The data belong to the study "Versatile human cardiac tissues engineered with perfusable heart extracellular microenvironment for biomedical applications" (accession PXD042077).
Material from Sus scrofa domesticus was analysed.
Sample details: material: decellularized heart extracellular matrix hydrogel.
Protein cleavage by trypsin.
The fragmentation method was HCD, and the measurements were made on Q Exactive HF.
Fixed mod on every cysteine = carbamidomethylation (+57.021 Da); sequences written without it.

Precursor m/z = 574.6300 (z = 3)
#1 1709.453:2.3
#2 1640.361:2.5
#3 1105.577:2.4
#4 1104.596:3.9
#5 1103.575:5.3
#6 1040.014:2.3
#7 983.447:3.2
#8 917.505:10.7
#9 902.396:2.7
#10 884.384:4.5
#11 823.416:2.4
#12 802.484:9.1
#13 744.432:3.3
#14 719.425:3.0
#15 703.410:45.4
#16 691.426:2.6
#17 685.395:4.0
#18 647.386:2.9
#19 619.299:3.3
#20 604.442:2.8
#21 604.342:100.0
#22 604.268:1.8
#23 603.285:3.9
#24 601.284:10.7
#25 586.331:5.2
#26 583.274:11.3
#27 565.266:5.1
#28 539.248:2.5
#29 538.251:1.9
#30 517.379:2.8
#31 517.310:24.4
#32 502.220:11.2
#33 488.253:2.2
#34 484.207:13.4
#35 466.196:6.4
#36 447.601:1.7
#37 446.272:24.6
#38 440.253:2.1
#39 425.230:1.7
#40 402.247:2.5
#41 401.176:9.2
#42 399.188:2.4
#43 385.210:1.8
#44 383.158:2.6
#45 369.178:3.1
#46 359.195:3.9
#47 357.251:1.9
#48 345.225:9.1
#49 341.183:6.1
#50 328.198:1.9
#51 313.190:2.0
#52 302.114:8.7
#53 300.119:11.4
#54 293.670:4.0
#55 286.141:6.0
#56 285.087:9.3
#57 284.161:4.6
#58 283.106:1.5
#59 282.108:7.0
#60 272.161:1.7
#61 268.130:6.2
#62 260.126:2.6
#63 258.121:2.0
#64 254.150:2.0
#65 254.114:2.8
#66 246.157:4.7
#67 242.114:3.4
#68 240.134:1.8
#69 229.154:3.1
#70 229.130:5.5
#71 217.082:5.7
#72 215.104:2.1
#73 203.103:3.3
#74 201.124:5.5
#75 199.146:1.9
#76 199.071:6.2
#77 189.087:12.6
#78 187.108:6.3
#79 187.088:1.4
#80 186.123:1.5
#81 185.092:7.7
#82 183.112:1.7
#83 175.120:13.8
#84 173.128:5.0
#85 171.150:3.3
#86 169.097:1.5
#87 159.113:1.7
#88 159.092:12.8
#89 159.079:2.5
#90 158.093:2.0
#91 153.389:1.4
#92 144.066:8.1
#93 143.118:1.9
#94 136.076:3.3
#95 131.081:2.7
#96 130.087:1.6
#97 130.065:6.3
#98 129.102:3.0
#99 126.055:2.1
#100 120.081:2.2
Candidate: DTTTTVWDVVSATVAR
Confidence in the match: confident
Could also be: nothing close
Modifications: none | Molecular formula: C74H120N20O27 | Monoisotopic mass: 1720.8632 Da | Mass error: +2.9 ppm | Bond coverage: 11 of 15 | Precursor neutral mass: 1720.868 Da
Peak assignments: 175.120 y1 +R, 246.157 y2 +A, 345.225 y3 +V, 446.272 y4 +T, 517.310 y5 +A, 604.342 y6 +S, 703.410 y7 +V, 802.484 y8 +V, 917.505 y9 +D, 217.082 b2 +DT, 619.299 b6, 158.093 y1-17, 229.130 y2-17, 328.198 y3-17, 586.331 y6-18, 293.670 y6-18(2+), 685.395 y7-18, 199.071 b2-18, 300.119 b3-18, 502.220 b5-18, 601.284 b6-18, 902.396 b8-18, 189.087 a2, 159.113 int. VS-28, 169.097 int. VS-18, 171.150 int. VV-28, 173.128 int. TV-28, 183.112 int. TV-18, 185.092 int. TT-18, 187.108 int. VS, 199.146 int. VV, 201.124 int. TV, 203.103 int. TT, 215.104 int. DV, 242.114 int. SAT-18, 254.150 int. ATV-18, 260.126 int. SAT, 272.161 int. ATV, 302.114 int. WD, 359.195 int. VSAT, 488.253 int. TTVW, 159.092 immonium W